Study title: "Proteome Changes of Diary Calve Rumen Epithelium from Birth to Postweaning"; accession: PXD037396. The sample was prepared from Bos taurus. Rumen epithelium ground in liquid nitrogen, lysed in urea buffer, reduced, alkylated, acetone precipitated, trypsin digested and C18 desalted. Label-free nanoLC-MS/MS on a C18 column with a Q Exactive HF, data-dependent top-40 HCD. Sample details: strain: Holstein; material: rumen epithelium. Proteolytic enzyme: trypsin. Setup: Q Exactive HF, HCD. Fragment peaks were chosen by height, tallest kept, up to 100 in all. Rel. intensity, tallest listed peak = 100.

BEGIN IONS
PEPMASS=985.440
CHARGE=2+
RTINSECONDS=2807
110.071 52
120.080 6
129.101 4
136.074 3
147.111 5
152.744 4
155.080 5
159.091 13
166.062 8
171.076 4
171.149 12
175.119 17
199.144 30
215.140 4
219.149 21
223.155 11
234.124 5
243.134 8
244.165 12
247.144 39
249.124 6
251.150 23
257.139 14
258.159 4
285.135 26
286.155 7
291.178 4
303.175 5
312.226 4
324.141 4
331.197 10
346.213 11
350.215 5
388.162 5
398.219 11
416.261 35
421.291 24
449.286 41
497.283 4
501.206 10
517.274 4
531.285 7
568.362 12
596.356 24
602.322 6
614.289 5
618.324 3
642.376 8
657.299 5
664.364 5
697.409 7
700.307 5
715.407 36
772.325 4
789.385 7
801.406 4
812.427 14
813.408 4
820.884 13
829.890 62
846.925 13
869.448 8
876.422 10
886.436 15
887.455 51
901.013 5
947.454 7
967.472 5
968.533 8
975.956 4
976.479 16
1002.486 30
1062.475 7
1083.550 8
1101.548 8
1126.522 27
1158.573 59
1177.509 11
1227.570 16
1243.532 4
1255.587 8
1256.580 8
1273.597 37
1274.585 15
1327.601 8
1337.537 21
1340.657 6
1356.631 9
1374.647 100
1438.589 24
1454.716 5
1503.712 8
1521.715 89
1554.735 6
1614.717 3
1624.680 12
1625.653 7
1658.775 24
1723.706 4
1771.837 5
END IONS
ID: VFVWTC(cam)DDASGNTWSPK, firm, 99%
Calculated mass: 1968.8676 Da
Neutral mass: 1968.865 Da
Ions assigned:
mz,ion
147.11,y(1)
244.17,y(2)
331.20,y(3)
517.27,y(4)
618.32,y(5)
789.39,y(7)
876.42,y(8)
947.45,y(9)
1062.48,y(10)
1177.51,y(11)
1337.54,y(12)
1438.59,y(13)
1624.68,y(14)
247.14,b(2)
346.21,b(3)
129.10,y(1)-H2O
219.15,a(2)
120.08,imm(F)
159.09,imm(W)